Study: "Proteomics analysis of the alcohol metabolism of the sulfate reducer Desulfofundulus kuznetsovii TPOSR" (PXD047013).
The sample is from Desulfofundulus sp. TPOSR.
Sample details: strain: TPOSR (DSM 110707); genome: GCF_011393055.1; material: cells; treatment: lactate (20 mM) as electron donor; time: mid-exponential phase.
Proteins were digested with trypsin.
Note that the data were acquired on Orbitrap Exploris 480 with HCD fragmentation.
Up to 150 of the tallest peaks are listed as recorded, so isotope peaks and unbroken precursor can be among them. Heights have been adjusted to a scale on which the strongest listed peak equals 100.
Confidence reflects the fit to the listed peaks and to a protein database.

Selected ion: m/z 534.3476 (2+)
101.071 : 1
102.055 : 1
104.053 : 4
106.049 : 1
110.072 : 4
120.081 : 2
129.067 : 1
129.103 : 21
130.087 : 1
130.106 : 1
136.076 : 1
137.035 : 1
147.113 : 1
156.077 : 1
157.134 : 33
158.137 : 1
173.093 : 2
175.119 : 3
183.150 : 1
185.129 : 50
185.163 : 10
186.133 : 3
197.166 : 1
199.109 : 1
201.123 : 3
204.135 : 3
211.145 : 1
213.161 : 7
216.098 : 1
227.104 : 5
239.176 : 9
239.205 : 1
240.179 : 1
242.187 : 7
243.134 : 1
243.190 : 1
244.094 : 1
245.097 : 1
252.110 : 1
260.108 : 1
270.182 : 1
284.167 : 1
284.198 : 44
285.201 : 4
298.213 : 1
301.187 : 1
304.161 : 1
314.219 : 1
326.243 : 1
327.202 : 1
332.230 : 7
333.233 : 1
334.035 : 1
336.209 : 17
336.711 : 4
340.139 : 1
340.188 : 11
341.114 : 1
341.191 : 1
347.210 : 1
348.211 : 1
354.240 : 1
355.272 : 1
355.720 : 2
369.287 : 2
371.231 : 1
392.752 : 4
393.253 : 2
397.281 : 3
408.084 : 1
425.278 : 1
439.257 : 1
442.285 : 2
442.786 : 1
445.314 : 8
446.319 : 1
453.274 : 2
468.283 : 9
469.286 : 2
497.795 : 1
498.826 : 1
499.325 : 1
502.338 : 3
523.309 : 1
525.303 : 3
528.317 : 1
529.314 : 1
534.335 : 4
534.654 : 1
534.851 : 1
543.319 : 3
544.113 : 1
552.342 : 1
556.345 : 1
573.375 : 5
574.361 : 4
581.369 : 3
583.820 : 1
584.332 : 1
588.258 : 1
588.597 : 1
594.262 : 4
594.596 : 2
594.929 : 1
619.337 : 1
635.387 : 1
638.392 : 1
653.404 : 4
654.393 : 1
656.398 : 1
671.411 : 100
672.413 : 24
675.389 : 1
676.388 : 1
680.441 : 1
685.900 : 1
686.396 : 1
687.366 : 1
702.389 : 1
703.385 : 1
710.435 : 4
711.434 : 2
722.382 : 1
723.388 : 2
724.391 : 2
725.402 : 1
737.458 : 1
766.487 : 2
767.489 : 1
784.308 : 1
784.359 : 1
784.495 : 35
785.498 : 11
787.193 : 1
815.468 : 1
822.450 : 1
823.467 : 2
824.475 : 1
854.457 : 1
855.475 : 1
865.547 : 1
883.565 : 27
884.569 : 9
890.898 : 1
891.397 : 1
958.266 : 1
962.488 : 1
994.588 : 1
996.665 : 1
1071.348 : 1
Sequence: ALVLPELKGK
Reliability: secure
Modified residues: none
Chemical formula: C50H90N12O13
Calculated monoisotopic mass: 1066.6750 Da
Explained intensity: 78%
Backbone bonds with an ion: 9 of 9
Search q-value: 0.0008
Protein: Glyceraldehyde-3-phosphate dehydrogenase (gap, A0A6N7IU28)
Residues: 217-226
Neutral mass: 1066.681 Da
Specificity: one end was not made by the enzyme
Interpreted peaks: 671.411 (y6), 185.129 (b2), 284.198 (b3), 784.495 (y7), 157.134 (a2), 883.565 (y8), 672.413 (y6 isotope), 129.103 (y1-H2O), 336.209 (y6^2), 785.498 (y7 isotope), 340.188 (int(LPE)), 884.569 (y8 isotope), 468.283 (int(PELK)), 445.314 (y4), 242.187 (int(LK)), 213.161 (int(LV)), 332.230 (y3), 227.104 (int(PE)), 574.361 (y5), 392.752 (y7^2), 285.201 (b3 isotope), 653.404 (y6-H2O), 336.711 (y6^2 isotope), 204.135 (y2), 525.303 (int(PELKG)), 186.133 (b2 isotope), 397.281 (b4), 766.487 (y7-H2O), 442.285 (y8^2), 369.287 (a4), 453.274 (int(LPEL)), 469.286 (int(PELK) isotope), 393.253 (y7^2 isotope), 327.202 (y6-H2O^2), 158.137 (a2 isotope), 130.106 (y1-H2O isotope), 498.826 (y9^2), 314.219 (y3-H2O), 446.319 (y4 isotope), 102.055 (E immonium), 147.113 (y1), 326.243 (int(LVL)), 341.191 (int(LPE) isotope), 199.109 (int(PE-CO)), 211.145 (int(LP)), 556.345 (y5-H2O), 499.325 (y9^2 isotope), 333.233 (y3 isotope), 183.150 (int(LP-CO)), 439.257 (int(VLPE)), 442.786 (y8^2 isotope), 865.547 (y8-H2O), 371.231 (int(ELK)), 243.190 (int(LK) isotope), 243.134 (int(EL)), 767.489 (y7-H2O isotope), 130.087 (y1-NH3)